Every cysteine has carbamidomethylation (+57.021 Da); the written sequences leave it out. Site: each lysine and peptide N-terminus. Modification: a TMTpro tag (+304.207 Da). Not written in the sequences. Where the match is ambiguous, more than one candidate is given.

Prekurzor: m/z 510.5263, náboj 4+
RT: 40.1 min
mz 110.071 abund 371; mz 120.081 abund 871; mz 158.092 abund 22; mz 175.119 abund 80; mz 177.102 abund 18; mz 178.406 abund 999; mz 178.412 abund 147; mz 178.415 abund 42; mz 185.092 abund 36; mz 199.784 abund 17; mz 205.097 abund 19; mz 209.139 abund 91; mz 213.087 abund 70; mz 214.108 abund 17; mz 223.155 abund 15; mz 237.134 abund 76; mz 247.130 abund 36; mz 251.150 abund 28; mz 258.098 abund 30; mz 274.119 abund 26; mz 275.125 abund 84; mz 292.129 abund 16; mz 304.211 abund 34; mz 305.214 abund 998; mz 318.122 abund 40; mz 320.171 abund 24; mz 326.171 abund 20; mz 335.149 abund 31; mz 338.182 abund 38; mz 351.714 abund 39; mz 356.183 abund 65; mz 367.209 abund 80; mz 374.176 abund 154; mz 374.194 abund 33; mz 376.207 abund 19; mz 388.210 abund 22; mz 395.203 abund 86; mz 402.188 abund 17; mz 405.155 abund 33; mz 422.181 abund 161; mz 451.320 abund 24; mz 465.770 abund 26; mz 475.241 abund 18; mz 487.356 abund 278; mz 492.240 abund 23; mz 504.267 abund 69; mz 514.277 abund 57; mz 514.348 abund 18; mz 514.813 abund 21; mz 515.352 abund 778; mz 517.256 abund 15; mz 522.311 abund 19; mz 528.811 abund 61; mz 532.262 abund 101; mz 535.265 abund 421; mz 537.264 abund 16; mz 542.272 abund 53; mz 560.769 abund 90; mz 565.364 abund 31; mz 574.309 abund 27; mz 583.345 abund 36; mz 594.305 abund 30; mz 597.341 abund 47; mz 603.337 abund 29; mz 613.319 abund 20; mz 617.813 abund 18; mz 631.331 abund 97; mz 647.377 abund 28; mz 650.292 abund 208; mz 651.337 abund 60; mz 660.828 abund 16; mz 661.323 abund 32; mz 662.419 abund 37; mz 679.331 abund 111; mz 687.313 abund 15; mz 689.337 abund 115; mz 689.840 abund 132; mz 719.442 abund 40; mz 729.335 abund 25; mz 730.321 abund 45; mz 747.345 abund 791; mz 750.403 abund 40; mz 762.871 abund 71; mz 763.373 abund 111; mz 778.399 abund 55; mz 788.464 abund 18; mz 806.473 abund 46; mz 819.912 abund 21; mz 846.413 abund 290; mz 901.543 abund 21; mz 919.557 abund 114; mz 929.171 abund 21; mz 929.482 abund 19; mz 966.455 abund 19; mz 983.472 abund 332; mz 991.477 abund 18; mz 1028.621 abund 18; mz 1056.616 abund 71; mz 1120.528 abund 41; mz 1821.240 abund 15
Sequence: PIFGSLHHVPDLSCR
Probability correct: 99%
Modifications: only the fixed ones
Calculated monoisotopic mass: 2038.0743 Da
Error: +0.9 ppm
From protein: Serine/threonine-protein kinase Nek9 (NEK9, Q8TD19)
Protein positions: 702-716
Protein's organism: Homo sapiens
Residues the ladder does not order: P1-I2
Fragment annotation:
110.071	imm. H
120.081	imm. F
158.092	y1-NH3
175.119	y1
177.102	internal FG-CO
185.092	internal PD-CO
205.097	internal FG
209.139	internal HV-CO
213.087	internal PD
223.155	internal LH-CO
237.134	internal HV
247.130	internal HH-CO
251.150	internal LH
274.119	internal FGS-H2O
275.125	internal HH
292.129	internal FGS
305.214	cleaved tag
318.122	y2-NH3
320.171	internal SLH-H2O
326.171	internal PDL
335.149	y2
338.182	internal SLH
374.176	y6 2+
374.194	internal HHV
388.210	internal LHH
395.203	internal GSLH
405.155	y3-NH3
422.181	y3
475.241	internal SLHH
487.356	a2
492.240	y8 2+
515.352	b2
517.256	y4-H2O
528.811	b7 2+
535.265	y4
560.769	y9 2+
597.341	b8 2+
650.292	y5
660.828	y11 2+
662.419	b3
689.337	y12 2+
689.840	y12 2+ iso1
719.442	b4
729.335	y6-H2O
730.321	y6-NH3
747.345	y6
762.871	y13 2+
763.373	y13 2+ iso1
788.464	b5-H2O
806.473	b5
846.413	y7
901.543	b6-H2O
919.557	b6
983.472	y8
1028.621	a7
1056.616	b7
1120.528	y9

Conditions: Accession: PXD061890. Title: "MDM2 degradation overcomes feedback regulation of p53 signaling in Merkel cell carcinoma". Sample organism: Homo sapiens. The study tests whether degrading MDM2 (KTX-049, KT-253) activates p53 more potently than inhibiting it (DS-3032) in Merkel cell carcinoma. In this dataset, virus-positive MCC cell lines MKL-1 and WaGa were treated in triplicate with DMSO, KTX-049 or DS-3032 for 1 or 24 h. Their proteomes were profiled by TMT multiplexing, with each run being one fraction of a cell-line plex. The digest was prepared with trypsin. Instrument: Orbitrap Fusion Lumos (fragmentation by HCD).